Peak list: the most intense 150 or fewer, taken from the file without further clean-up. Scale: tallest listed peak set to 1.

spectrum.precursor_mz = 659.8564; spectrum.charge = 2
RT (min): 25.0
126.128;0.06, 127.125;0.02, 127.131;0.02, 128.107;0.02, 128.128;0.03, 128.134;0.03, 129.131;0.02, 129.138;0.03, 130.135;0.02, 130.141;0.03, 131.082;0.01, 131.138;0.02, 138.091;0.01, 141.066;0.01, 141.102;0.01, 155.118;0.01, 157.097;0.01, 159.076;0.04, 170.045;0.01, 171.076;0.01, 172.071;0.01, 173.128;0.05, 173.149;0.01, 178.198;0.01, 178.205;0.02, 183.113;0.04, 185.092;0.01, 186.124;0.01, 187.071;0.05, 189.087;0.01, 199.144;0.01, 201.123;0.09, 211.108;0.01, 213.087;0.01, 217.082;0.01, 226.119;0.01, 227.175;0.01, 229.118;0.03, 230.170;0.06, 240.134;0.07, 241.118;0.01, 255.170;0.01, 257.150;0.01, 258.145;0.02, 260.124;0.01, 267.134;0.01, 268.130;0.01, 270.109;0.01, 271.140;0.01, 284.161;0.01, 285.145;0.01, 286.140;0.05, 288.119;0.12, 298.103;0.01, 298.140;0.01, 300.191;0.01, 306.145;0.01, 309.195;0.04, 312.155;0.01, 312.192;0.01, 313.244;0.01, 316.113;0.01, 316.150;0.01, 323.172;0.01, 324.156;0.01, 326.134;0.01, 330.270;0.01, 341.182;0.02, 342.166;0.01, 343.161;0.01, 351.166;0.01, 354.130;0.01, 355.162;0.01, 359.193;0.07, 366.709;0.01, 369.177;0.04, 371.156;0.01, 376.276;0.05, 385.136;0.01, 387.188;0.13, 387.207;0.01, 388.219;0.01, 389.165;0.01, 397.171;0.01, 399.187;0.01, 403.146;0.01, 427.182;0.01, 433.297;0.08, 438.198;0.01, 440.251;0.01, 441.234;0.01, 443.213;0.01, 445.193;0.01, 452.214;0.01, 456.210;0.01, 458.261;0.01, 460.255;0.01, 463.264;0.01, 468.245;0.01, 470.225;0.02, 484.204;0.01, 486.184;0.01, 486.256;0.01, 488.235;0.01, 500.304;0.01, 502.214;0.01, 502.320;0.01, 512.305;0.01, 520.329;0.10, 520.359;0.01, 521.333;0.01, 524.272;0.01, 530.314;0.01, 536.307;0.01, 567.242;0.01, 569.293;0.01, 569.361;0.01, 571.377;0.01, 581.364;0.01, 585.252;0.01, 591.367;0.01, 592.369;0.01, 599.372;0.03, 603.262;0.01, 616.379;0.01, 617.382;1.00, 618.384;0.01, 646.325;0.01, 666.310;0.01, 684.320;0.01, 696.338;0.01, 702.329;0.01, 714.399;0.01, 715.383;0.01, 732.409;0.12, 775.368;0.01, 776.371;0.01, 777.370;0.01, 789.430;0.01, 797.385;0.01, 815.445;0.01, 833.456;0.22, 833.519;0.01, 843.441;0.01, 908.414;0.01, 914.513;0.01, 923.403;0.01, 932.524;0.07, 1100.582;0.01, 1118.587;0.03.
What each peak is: [(126.13, "reporter ion"), (127.13, "reporter ion"), (127.13, "reporter ion"), (128.13, "reporter ion"), (128.13, "reporter ion"), (129.13, "reporter ion"), (129.14, "reporter ion"), (130.14, "reporter ion"), (130.14, "reporter ion"), (131.08, "internal TG-CO"), (131.14, "reporter ion"), (141.07, "internal TG-H2O"), (157.10, "internal PS-CO"), (159.08, "internal TG"), (173.13, "a2"), (183.11, "b2-H2O"), (185.09, "internal PS"), (187.07, "internal GE"), (189.09, "internal TD-CO"), (201.12, "b2"), (211.11, "internal EV-H2O"), (213.09, "internal DP"), (217.08, "internal TD"), (229.12, "internal EV"), (230.17, "whole tag"), (240.13, "b3-H2O"), (258.15, "b3"), (268.13, "internal GEV-H2O"), (270.11, "internal TGE-H2O"), (286.14, "internal GEV"), (288.12, "internal TGE"), (298.14, "internal VTD-H2O"), (316.15, "internal VTD"), (359.19, "a4"), (366.71, "y5^2"), (369.18, "b4-H2O"), (376.28, "y1"), (387.19, "b4"), (433.30, "y2"), (445.19, "internal EVTD"), (458.26, "a5"), (468.25, "b5-H2O"), (486.26, "b5"), (502.32, "y3-H2O"), (520.33, "y3"), (521.33, "y3 M+1"), (569.29, "b6-H2O"), (599.37, "y4-H2O"), (617.38, "y4"), (618.38, "y4 M+1"), (684.32, "b7-H2O"), (702.33, "b7"), (714.40, "y5-H2O"), (715.38, "y5-NH3"), (732.41, "y5"), (815.45, "y6-H2O"), (833.46, "y6"), (914.51, "y7-H2O"), (932.52, "y7"), (1100.58, "y9-H2O"), (1118.59, "y9")]
Peptide: VTGEVTDPSGK(tmt) - high, 99%
Intensity explained: 84%; Bond coverage: 9 of 10; Taxon: Mus musculus; Observed mass: 1317.698 Da; Stretches of unproven order: V1-T2

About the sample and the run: The analysed material came from Mus musculus. Recorded for this sample: run type: fraction series; material: liver; genotype: Hlcs floxed; time: 24 h fasted; tmt mix: eGFP-injected control and iCre-injected Hlcs liver knockout; fraction: 3. Proteins were subjected to digestion with trypsin. Fragment spectra were generated by HCD and measured on Orbitrap Fusion Lumos.